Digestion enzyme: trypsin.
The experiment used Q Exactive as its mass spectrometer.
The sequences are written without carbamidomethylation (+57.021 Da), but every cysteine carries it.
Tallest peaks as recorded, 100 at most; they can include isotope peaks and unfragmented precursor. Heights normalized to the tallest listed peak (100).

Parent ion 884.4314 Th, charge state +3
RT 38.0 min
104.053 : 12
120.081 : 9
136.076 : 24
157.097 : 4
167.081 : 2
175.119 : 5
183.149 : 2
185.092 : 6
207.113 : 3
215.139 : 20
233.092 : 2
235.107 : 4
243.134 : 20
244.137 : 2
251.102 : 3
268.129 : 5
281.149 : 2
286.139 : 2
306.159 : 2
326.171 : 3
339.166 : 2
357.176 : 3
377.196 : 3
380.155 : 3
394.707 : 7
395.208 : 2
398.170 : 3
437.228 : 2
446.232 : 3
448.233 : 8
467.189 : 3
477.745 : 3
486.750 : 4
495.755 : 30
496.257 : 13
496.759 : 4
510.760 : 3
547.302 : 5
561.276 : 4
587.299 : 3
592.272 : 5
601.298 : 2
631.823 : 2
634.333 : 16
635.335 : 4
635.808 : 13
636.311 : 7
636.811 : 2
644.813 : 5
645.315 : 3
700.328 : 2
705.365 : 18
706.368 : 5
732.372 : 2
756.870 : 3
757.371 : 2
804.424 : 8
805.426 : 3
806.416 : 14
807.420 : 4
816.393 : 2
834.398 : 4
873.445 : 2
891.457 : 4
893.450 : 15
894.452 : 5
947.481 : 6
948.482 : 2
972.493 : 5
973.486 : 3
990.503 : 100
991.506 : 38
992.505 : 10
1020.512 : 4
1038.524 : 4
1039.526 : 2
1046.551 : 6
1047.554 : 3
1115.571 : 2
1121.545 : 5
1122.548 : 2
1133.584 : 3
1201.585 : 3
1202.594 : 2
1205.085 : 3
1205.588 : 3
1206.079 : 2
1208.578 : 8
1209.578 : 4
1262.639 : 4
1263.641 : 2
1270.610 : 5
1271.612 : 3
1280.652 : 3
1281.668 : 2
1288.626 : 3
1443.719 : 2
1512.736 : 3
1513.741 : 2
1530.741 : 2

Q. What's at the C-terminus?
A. Arginine (R).

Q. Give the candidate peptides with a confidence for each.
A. IEPLDEHIVSFYSMPSTASVAAMR
Match confidence: confident, 99%

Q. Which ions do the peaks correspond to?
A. 175.119: y1; 306.159: y2; 377.196: y3; 448.233: y4; 547.302: y5; 634.333: y6; 705.365: y7; 806.416: y8; 893.450: y9; 990.503: y10; 495.755: y10++; 1121.545: y11; 561.276: y11++; 1208.578: y12; 1205.085: y22++; 243.134: b2; 834.398: b7; 947.481: b8; 1046.551: b9; 1133.584: b10; 1280.652: b11; 1443.719: b12; 1530.741: b13; 394.707: y8-H2O++; 972.493: y10-H2O; 486.750: y10-H2O++; 816.393: b7-H2O; 1115.571: b10-H2O; 1262.639: b11-H2O; 631.823: b11-H2O++; 1512.736: b13-H2O; 756.870: b13-H2O++; 215.139: a2; 157.097: internal-PS-CO; 167.081: internal-PS-H2O; 185.092: internal-PS; 207.113: internal-SF-CO; 233.092: internal-YS-H2O; 235.107: internal-SF; 251.102: internal-YS; 268.129: internal-PST-H2O; 286.139: internal-PST; 326.171: internal-PLD; 357.176: internal-PSTA; 398.170: internal-SFY; 592.272: internal-PLDEH; 104.053: imm. M; 120.081: imm. F; 136.076: imm. Y; 244.137: b2 isotope; 395.208: y8-H2O++ isotope; 496.257: y10++ isotope; 496.759: y10++ 2nd isotope; 635.335: y6 isotope; 706.368: y7 isotope; 757.371: b13-H2O++ isotope; 807.420: y8 isotope; 894.452: y9 isotope; 948.482: b8 isotope; 991.506: y10 isotope; 992.505: y10 2nd isotope; 1047.554: b9 isotope; 1122.548: y11 isotope; 1205.588: y22++ isotope; 1209.578: y12 isotope; 1263.641: b11-H2O isotope; 1513.741: b13-H2O isotope